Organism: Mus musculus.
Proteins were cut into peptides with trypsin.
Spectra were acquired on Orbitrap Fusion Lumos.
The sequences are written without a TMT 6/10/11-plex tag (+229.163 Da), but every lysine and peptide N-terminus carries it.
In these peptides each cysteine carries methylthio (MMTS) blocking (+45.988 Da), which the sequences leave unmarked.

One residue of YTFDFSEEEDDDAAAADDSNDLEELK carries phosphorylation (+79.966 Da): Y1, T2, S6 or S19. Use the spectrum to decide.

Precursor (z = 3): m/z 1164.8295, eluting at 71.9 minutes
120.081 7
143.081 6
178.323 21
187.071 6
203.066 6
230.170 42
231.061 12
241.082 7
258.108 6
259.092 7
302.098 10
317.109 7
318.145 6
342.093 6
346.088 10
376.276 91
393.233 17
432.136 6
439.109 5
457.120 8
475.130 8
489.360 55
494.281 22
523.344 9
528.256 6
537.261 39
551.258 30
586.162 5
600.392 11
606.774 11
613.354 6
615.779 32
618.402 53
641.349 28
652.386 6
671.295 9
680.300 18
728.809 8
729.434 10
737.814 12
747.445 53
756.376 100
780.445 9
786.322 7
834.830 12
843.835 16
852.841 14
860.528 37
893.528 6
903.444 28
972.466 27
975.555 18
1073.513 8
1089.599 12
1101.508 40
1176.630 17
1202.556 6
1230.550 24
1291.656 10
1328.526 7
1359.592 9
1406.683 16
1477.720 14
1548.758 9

Placement on S6 fits b2 at 494.281, b3 at 641.349 and b4 at 756.376; placement on T2 does not. There is a fit between b2 at 494.281, b3 at 641.349 and b4 at 756.376 and S6, and none between b2 at 494.281, b3 at 641.349 and b4 at 756.376 and Y1. y8 at 1176.630, y10 at 1406.683 and y11 at 1477.720 can be explained by S6 but not by S19. With the modification at S6, the peptide reads YTFDFS[Phospho]EEEDDDAAAADDSNDLEELK.

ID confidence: 0.99
Peak annotations: y1 376.28, y2 489.36, y3 618.40, y4 747.45, y5 860.53, y6 975.56, y7 1089.60, y8 1176.63, y9 1291.66, y10 1406.68, y11 1477.72, y12 1548.76, b1 393.23, b2 494.28, b3 641.35, b4 756.38, b5 903.44, b8 1328.53, y3-H2O 600.39, y4-H2O 729.43, b6-H3PO4 972.47, b7-H3PO4 1101.51, b8-H3PO4 1230.55, b9-H3PO4 1359.59, a3 613.35, int(AA) 143.08, int(DA) 187.07, int(DS) 203.07, int(DD) 231.06, int(EE-H2O) 241.08, int(DAA) 258.11, int(EE) 259.09, int(DDA) 302.10, int(DSN) 317.11, int(DDD) 346.09, int(DDSN) 432.14, int(EDDD) 475.13, imm F 120.08, whole tag 230.17